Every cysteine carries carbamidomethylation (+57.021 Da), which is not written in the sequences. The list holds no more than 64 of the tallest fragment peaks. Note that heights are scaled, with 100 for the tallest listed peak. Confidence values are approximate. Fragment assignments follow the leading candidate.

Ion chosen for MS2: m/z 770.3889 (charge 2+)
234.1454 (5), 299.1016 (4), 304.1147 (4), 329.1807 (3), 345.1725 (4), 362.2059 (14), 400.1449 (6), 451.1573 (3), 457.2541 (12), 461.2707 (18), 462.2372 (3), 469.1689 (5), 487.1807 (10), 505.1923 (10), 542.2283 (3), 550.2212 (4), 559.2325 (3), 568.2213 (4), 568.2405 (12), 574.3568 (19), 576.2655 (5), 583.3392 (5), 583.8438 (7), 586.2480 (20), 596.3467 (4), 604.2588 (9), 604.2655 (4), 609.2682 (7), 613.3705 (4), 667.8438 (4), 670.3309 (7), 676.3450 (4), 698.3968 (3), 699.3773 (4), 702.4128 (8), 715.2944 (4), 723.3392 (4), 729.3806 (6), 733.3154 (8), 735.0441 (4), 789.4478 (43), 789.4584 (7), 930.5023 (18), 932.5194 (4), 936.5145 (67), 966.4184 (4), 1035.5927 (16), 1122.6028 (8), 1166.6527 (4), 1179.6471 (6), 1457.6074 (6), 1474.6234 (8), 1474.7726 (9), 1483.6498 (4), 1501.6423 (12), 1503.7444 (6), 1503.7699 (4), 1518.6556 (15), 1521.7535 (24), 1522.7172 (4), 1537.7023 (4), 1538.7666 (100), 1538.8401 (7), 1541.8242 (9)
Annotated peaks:
y_2: 234.1454
y_3: 362.2059
y_4: 461.2707
y_5: 574.3568
y_6: 702.4128
y_7: 789.4478
y_8: 936.5145
y_9: 1035.5927
y_10: 1122.6028
y_11: 1179.6471
y_13++: 676.3450
b_3: 304.1147
b_6: 505.1923
b_7: 604.2588
b_10: 966.4184
y_3-NH3: 345.1725
y_13-NH3++: 667.8438
b_5-H2O: 400.1449
b_6-H2O: 487.1807
b_7-H2O: 586.2480
b_8-H2O: 733.3154
a_7: 576.2655
int. SQL: 329.1807
int. VFSQ: 462.2372
Interpretation: STDGGSVFSQLVQSK
How sure: confident, 99%
PTMs: none
Elemental formula: C65H106N18O25
Monoisotopic mass: 1538.7577 Da
Cleavages seen: 12 of 14
Protein match: Capsid and scaffold protein (A0A6M4B771)
Specificity: one end was not made by the enzyme

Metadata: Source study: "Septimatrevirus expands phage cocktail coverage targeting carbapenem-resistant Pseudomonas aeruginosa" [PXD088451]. Digestion of the proteins employed trypsin. MS used: timsTOF HT.